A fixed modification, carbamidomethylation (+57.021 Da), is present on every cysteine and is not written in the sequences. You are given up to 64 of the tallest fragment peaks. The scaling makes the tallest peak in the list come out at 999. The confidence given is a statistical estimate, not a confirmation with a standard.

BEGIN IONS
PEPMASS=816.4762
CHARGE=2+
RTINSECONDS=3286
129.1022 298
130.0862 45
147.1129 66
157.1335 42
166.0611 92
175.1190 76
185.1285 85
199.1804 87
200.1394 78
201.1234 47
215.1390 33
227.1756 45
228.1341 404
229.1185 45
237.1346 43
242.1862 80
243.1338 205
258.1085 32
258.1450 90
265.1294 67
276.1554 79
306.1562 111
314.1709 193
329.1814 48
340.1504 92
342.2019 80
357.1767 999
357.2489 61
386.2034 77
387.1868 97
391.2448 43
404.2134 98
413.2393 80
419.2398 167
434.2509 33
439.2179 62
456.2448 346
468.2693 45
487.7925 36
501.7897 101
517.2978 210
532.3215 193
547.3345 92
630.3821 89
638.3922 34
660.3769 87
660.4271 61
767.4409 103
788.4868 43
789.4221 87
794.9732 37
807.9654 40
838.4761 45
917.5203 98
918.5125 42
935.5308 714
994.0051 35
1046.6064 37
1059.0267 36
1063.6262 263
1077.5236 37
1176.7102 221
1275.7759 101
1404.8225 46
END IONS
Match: [Carbamyl]-ALEVIKPAHILQEK
Match confidence: near certain
Chemical formula: C74H126N20O21 | Theoretical neutral mass: 1630.9406 Da | Precursor error: -1.7 ppm | Cleavages seen: 12 of 13 | From protein: Eukaryotic translation initiation factor 3 subunit A (EIF3A, Q14152) | Organism: Homo sapiens
Labelled peaks: 129.1022 = y1-H2O | 130.0862 = y1-NH3 | 147.1129 = y1 | 199.1804 = int IL-CO | 200.1394 = a2 | 201.1234 = int EV-CO | 215.1390 = int LE-CO | 227.1756 = int IL | 228.1341 = b2 | 229.1185 = int EV | 242.1862 = int IK | 243.1338 = int LE | 258.1085 = int QE | 258.1450 = y2-H2O | 276.1554 = y2 | 306.1562 = int PAH | 329.1814 = a3 | 342.2019 = int LEV | 357.1767 = b3 | 386.2034 = y3-H2O | 387.1868 = y3-NH3 | 404.2134 = y3 | 419.2398 = int PAHI | 434.2509 = int KPAH | 456.2448 = b4 | 468.2693 = y8^2+ | 501.7897 = b9^2+ | 517.2978 = y4 | 532.3215 = y9^2+ | 630.3821 = y5 | 638.3922 = y11^2+ | 767.4409 = y6 | 807.9654 = p-NH3^2+ | 838.4761 = y7 | 917.5203 = y8-H2O | 918.5125 = y8-NH3 | 935.5308 = y8 | 1046.6064 = y9-NH3 | 1063.6262 = y9 | 1176.7102 = y10 | 1275.7759 = y11 | 1404.8225 = y12

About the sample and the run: Source organism: Homo sapiens. The sample: clinical group: histologically normal; time: adult; material: CD4+ T cells; extract: basic reversed-phase peptide fractionation; method: basic reversed-phase fractionation, LTQ Orbitrap Elite; fraction: 15. Peptides were generated by digestion with trypsin. Frag. method: HCD.